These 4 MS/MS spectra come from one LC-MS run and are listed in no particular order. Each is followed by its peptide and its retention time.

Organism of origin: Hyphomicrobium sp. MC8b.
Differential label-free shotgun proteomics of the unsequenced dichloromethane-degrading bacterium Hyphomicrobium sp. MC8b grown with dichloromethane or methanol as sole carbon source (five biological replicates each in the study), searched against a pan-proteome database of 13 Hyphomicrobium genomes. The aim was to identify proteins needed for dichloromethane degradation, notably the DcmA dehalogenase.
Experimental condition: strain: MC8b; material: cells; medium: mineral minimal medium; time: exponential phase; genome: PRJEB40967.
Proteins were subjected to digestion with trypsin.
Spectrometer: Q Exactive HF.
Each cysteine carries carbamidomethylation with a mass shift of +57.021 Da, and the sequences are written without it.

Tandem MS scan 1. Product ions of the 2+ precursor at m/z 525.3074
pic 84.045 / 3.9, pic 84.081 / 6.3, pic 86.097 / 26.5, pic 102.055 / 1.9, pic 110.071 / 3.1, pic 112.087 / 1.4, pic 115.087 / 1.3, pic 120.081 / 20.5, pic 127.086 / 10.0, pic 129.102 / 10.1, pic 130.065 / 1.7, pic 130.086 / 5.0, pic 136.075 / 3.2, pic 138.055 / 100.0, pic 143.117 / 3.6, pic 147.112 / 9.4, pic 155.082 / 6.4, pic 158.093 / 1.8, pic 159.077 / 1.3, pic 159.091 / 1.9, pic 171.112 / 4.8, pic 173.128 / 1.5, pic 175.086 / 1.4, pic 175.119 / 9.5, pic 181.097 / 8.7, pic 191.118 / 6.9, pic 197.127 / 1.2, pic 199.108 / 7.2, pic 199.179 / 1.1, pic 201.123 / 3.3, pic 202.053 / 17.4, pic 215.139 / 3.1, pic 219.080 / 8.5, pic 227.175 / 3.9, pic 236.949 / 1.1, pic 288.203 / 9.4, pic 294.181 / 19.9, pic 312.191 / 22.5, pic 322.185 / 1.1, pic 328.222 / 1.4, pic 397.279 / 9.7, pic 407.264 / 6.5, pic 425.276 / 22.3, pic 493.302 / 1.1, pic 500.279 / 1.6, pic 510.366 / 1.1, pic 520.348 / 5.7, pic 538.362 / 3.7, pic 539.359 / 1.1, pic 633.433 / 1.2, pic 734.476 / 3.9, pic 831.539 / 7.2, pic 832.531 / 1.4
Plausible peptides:
  AM(ox)PTLLIFK (prob. 99%)
Ion assignments:
84.081: immonium K-NH3
86.097: immonium L/I
120.081: immonium F
129.102: y1-H2O+
130.086: y1-NH3+
147.112: y1+
155.082: b2-CH4SO+
219.080: b2+
294.181: y2+
312.191: internal PTL
328.222: internal TLL
407.264: y3+
425.276: internal PTLL
520.348: y4+
538.362: internal PTLLI
633.433: y5+
734.476: y6+
831.539: y7+
Retention time: 70.1 min

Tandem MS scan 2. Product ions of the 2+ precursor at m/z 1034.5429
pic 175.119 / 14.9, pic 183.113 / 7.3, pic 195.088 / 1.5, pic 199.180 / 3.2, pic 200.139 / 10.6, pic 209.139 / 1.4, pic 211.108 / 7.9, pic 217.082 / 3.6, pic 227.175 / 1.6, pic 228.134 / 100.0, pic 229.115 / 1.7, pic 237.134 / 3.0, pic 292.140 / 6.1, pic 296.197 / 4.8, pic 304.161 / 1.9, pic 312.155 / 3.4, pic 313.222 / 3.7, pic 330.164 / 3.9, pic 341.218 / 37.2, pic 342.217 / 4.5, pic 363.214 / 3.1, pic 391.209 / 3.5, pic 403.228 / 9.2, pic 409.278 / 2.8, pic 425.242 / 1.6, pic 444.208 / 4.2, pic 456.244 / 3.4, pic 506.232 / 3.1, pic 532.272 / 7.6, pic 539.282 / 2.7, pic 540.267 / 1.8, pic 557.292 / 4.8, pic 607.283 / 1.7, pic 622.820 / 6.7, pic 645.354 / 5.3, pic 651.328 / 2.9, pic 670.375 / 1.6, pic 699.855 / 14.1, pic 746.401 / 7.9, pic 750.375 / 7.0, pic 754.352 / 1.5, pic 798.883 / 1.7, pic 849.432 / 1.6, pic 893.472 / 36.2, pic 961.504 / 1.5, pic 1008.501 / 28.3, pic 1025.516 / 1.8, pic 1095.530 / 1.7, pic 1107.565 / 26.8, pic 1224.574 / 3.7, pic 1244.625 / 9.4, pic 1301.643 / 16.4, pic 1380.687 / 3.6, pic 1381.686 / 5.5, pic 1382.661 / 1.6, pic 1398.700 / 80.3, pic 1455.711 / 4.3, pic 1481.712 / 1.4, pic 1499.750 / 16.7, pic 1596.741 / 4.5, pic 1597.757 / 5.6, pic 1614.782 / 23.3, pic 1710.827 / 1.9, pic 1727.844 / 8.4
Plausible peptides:
  LNIIDTPGHVDFTIEVER (prob. 99%)
Ion assignments:
175.119: y1+
195.088: internal GH
199.180: internal II-CO
200.139: a2+
209.139: internal HV-CO
211.108: b2-NH3+
217.082: internal DT
227.175: internal II
228.134: b2+
237.134: internal HV
292.140: internal PGH
304.161: y2+
312.155: internal IDT-H2O
313.222: a3+
330.164: internal IDT
341.218: b3+
391.209: internal PGHV
403.228: y3+
456.244: internal NIID
506.232: internal PGHVD
532.272: y4+
622.820: y10++
645.354: y5+
651.328: y11++
670.375: b6+
699.855: y12++
746.401: y6+
750.375: y13++
798.883: y14-H2O++
893.472: y7+
961.504: b9+
1008.501: y8+
1025.516: precursor-H2O++
1107.565: y9+
1244.625: y10+
1301.643: y11+
1380.687: y12-H2O+
1381.686: y12-NH3+
1398.700: y12+
1499.750: y13+
1596.741: y14-H2O+
1597.757: y14-NH3+
1614.782: y14+
1710.827: y15-NH3+
1727.844: y15+
Retention time: 76.4 min

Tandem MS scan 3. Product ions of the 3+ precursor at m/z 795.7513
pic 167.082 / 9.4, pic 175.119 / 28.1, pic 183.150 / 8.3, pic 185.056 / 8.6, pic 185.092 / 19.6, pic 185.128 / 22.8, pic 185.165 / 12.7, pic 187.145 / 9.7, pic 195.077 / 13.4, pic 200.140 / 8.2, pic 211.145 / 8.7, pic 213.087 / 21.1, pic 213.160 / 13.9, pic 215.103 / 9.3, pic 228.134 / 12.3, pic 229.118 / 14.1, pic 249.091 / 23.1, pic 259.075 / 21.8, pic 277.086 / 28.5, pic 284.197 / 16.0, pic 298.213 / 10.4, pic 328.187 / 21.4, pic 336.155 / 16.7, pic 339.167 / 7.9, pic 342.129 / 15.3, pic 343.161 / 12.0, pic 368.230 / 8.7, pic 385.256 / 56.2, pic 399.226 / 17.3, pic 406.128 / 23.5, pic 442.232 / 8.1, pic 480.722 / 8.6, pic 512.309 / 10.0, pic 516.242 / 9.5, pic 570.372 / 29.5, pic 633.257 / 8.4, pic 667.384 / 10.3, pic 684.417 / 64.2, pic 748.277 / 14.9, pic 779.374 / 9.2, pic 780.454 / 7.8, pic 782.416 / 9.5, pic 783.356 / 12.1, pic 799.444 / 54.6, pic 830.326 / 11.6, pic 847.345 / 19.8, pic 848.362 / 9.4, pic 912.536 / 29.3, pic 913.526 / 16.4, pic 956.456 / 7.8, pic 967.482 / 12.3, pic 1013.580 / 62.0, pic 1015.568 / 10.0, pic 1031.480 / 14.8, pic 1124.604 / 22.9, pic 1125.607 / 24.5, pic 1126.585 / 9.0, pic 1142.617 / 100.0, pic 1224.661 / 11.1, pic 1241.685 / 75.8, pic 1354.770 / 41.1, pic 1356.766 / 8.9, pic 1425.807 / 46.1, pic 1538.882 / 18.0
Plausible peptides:
  M(ox)EENLDVLALVETIDNGKPIR (prob. 99%)
Ion assignments:
175.119: y1+
183.150: internal PI-CO
185.128: internal LA
185.165: internal VL-CO
200.140: internal NL-CO
211.145: internal PI
213.087: b2-CH4SO+
213.160: internal VL
215.103: internal DV
228.134: internal NL
229.118: internal LD
249.091: a2+
259.075: b2-H2O+
277.086: b2+
284.197: internal VLA
298.213: internal LAL
328.187: internal LDV
342.129: b3-CH4SO+
343.161: internal NLD
368.230: y3-NH3+
385.256: y3+
399.226: internal DVLA
406.128: b3+
442.232: internal NLDV
570.372: y5+
633.257: b5+
667.384: y6-NH3+
684.417: y6+
748.277: b6+
782.416: y7-NH3+
783.356: b7-CH4SO+
799.444: y7+
830.326: b7-NH3+
847.345: b7+
1013.580: y9+
1031.480: b9+
1124.604: y10-H2O+
1125.607: y10-H2O+ isotope
1142.617: y10+
1224.661: y11-NH3+
1241.685: y11+
1354.770: y12+
1425.807: y13+
1538.882: y14+
Retention time: 83.4 min

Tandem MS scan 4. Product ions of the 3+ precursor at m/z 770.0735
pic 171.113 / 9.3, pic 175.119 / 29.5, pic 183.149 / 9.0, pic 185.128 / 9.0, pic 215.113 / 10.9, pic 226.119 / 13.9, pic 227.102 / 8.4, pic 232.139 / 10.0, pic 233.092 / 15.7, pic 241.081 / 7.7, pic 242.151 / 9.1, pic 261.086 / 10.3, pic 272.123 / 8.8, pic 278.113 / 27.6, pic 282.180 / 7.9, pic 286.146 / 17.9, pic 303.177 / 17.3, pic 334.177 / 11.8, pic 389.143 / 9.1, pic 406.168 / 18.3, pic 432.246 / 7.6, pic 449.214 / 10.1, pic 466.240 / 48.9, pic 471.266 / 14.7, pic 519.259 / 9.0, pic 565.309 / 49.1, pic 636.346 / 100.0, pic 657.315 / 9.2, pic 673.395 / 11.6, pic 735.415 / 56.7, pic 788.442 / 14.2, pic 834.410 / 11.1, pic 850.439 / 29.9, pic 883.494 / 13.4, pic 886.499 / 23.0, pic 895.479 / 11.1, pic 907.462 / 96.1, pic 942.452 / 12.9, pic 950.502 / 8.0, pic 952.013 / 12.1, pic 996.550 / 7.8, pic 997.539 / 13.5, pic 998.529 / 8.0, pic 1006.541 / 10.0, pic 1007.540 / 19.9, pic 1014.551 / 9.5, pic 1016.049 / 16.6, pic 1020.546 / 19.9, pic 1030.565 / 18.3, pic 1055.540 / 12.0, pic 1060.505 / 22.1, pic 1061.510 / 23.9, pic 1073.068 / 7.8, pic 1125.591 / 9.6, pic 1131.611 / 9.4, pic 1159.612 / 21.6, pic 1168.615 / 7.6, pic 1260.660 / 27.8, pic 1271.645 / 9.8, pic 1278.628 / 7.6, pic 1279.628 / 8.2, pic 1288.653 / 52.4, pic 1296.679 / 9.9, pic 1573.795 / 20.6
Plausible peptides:
  YNQLIRIEEELGDVAVYAGR (prob. 99%)
Ion assignments:
171.113: internal LG
175.119: y1+
215.113: y2-NH3+
232.139: y2+
242.151: internal QL
261.086: b2-NH3+
272.123: internal GDV
278.113: b2+
303.177: y3+
334.177: internal AVY
389.143: b3-NH3+
406.168: b3+
449.214: y4-NH3+
466.240: y4+
519.259: b4+
565.309: y5+
636.346: y6+
735.415: y7+
788.442: b6+
850.439: y8+
895.479: y16++
907.462: y9+
952.013: y17++
1007.540: y18-NH3++
1016.049: y18++
1020.546: y10+
1030.565: b8+
1073.068: y19++
1131.611: a9+
1159.612: b9+
1260.660: a10+
1278.628: y12+
1279.628: y12+ isotope
1288.653: b10+
1573.795: b13+
Retention time: 81.8 min